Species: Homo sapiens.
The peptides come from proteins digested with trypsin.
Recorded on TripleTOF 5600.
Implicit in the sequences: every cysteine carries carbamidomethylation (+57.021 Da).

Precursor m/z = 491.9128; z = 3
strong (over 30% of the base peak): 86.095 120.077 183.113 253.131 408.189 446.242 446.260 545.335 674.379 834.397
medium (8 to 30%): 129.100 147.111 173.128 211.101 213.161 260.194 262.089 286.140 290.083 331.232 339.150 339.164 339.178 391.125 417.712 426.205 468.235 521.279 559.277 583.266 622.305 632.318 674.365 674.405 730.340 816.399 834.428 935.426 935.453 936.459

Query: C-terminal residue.
K (lysine).

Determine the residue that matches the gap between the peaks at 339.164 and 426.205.
Here the gap is 87.041, a match for serine (S) with its residue mass of 87.032.

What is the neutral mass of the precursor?
First m/z − 1.00728, then × 3: 1472.717 Da.

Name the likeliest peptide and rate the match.
- [Gln->pyro-Glu]-QVQSLTCEVDALK (secure, 99%)

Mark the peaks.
{"86.095": "immonium L/I", "129.100": "y(1)-18", "147.111": "y(1)", "183.113": "a(2)", "260.194": "y(2)", "286.140": "internal VDA", "331.232": "y(3)", "339.164": "b(3)", "391.125": "internal TCE", "408.189": "b(4)-18", "417.712": "y(7)^2+", "426.205": "b(4)", "446.260": "y(4)", "468.235": "y(8)^2+", "521.279": "b(5)-18", "545.335": "y(5)", "559.277": "y(10)-18^2+", "632.318": "y(11)^2+", "674.365": "y(6)", "816.399": "y(7)-18", "834.397": "y(7)", "935.453": "y(8)"}

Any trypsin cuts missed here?
No missed sites.

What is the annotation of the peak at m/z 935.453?
At m/z 935.453 the ion is y(8), which denotes the last 8 residues (TCEVDALK), charge 1+.